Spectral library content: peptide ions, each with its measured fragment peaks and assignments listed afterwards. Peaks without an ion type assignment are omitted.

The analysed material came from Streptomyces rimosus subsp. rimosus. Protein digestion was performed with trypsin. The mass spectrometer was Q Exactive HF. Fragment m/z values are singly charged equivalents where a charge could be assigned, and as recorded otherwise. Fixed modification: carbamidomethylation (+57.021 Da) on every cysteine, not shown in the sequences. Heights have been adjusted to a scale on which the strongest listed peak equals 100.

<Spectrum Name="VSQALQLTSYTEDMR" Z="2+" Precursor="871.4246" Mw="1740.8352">
<mz>136.075 175.119 185.129 197.128 200.103 215.139 216.099 242.151 269.124 287.136 297.156 306.160 313.187 315.167 386.204 400.222 421.189 499.289 627.351 651.279 901.373 1002.421 1115.506 1226.541 1243.565 1356.650 1427.686</mz>
<intensity>11 44 12 11 12 10 17 22 7 30 22 68 11 19 34 17 13 11 8 11 44 100 95 22 94 58 34</intensity>
<annotation>"imm. Y" "y1" "internal AL" "internal LT-H2O" "internal QA" "internal LT" "internal SQ" "internal LQ" "internal SQA-H2O" "internal SQA" "b3-H2O" "y2" "internal QAL" "b3" "b4" "internal SQAL" "y3" "b5" "b6" "y5" "y7" "y8" "y9" "y10-NH3" "y10" "y11" "y12"</annotation>
</Spectrum>
Probability: 99%

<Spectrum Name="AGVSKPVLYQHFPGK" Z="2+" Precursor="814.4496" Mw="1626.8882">
<mz>129.065 129.103 130.087 147.113 187.108 204.135 228.136 283.176 297.159 301.188 310.215 315.168 448.259 585.320 590.829 593.326 601.340 713.379 738.396 876.446 915.538 989.524 1043.605 1180.667 1185.643 1299.726 1327.732</mz>
<intensity>5 98 7 19 6 17 15 5 8 100 6 20 20 10 6 8 6 9 24 5 6 7 15 8 85 7 24</intensity>
<annotation>"b2" "y1-H2O" "y1-NH3" "y1" "y2-NH3" "y2" "b3" "y3-H2O" "b4-H2O" "y3" "internal PVL" "b4" "y4" "y5" "b11²⁺" "y10²⁺" "internal PVLYQ" "y6" "internal PVLYQH" "y7" "b9" "y8" "b10" "b11" "y10" "a12" "b12"</annotation>
</Spectrum>
Probability: 99%

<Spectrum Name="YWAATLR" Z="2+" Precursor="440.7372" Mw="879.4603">
<mz>74.061 86.097 112.088 136.076 158.093 159.092 175.119 187.145 197.129 215.141 226.119 244.130 271.178 288.203 322.156 350.150 350.694 372.227 432.222 460.291 531.327 717.405</mz>
<intensity>9 82 5 85 6 19 33 5 12 7 3 4 5 3 31 10 6 3 5 16 100 22</intensity>
<annotation>"imm. T" "imm. L/I" "imm. R-NH3" "imm. Y" "y1-NH3" "imm. W" "y1" "internal TL-CO" "internal TL-H2O" "internal TL" "internal AAT-H2O" "internal AAT" "y2-NH3" "y2" "a2" "b2" "y6-NH3²⁺" "y3-NH3" "p-NH3²⁺" "y4" "y5" "y6"</annotation>
</Spectrum>
Probability: 99%

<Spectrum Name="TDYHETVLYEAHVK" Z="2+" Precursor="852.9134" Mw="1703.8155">
<mz>129.103 130.086 136.076 147.112 217.082 246.181 383.241 430.176 454.279 489.211 517.207 583.323 646.249 663.349 729.287 746.385 747.283 828.353 843.912 846.370 859.473 958.533 959.464 1059.584 1122.506 1188.634 1251.551 1322.590 1488.745</mz>
<intensity>66 15 61 45 17 54 44 20 69 49 61 32 62 49 20 49 22 21 18 31 40 29 54 70 22 100 23 55 34</intensity>
<annotation>"y1-H2O" "y1-NH3" "imm. Y" "y1" "b2" "y2" "y3" "internal YHE" "y4" "a4" "b4" "y5" "b5" "y11²⁺" "b6-H2O" "y6" "b6" "b7-H2O" "p-H2O²⁺" "b7" "y7" "y8" "b8" "y9" "b9" "y10" "b10" "b11" "y12"</annotation>
</Spectrum>
Probability: 99%